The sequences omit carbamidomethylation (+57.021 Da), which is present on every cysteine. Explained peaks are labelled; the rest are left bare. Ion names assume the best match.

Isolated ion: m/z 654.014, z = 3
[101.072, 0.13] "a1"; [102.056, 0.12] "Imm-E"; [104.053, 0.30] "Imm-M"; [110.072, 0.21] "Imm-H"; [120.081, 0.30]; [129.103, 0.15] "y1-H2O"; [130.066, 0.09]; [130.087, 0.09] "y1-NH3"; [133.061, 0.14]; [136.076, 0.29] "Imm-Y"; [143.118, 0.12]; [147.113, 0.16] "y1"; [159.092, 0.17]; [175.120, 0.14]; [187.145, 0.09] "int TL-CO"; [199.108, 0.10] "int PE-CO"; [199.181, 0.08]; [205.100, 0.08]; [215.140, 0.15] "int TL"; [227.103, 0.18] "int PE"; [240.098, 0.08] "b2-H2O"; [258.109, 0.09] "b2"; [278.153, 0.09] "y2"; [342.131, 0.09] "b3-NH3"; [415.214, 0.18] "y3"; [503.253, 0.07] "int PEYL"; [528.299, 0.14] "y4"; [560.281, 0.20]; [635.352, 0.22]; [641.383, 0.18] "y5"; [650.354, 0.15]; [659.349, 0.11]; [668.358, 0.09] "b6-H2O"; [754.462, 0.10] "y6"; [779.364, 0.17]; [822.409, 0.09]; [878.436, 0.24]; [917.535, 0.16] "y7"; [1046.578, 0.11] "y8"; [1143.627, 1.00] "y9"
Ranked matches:
1. QETLLTMPEYLLLHMK - firm
Modifications: none
Theoretical neutral mass: 1959.0209 Da
Share of listed intensity explained: 66%
Cleavages seen: 10 of 15
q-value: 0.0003
Precursor neutral mass: 1959.020 Da
Order not fixed by the main ion series: Q1-E2, T3-M7

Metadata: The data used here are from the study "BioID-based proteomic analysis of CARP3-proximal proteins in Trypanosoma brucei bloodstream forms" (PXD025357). The sample was prepared from Trypanosoma brucei. The sample: material: cells; time: bloodstream form. The protease used was trypsin. The mass spectrometer used for acquisition was Q Exactive. These are deconvoluted peaks, so an ion of higher charge, the precursor included, can appear at its 1+ m/z.